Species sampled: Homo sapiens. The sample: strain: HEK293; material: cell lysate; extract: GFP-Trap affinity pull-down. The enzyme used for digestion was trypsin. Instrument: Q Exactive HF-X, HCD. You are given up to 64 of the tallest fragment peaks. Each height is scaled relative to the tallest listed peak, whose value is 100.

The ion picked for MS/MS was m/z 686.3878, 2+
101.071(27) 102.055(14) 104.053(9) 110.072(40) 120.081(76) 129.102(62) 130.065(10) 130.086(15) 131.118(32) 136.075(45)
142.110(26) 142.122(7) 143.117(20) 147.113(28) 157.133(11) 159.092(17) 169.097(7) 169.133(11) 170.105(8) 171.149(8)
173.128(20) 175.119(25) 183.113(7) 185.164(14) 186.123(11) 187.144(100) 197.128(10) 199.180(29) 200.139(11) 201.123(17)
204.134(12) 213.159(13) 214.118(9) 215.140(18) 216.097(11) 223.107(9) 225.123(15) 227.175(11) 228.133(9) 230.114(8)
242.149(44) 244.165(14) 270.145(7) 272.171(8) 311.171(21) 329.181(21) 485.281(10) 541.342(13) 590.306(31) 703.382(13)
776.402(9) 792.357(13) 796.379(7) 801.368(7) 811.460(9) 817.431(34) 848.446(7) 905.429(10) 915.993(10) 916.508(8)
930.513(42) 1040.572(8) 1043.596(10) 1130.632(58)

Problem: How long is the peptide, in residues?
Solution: Number of residues: 12.

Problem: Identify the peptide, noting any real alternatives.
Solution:
1. LQSILNIGNFPR [high, 99%]

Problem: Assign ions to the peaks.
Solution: immonium Q (101.071); immonium F (120.081); y1 (175.119); b2-NH3 (225.123); b2 (242.149); y2 (272.171); b3-H2O (311.171); b3 (329.181); y5 (590.306); y6 (703.382); y7 (817.431); y8 (930.513); y9 (1043.596); y10 (1130.632)

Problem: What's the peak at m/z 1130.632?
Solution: Assignment for m/z 1130.632: y10, i.e. the last 10 residues (SILNIGNFPR), charge 1+.

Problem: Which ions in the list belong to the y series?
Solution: y1, y2, y5, y6, y7, y8, y9 and y10.

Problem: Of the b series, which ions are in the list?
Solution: b2 and b3.

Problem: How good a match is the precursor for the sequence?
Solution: Calculated m/z: 686.3908; error: -4.4 ppm.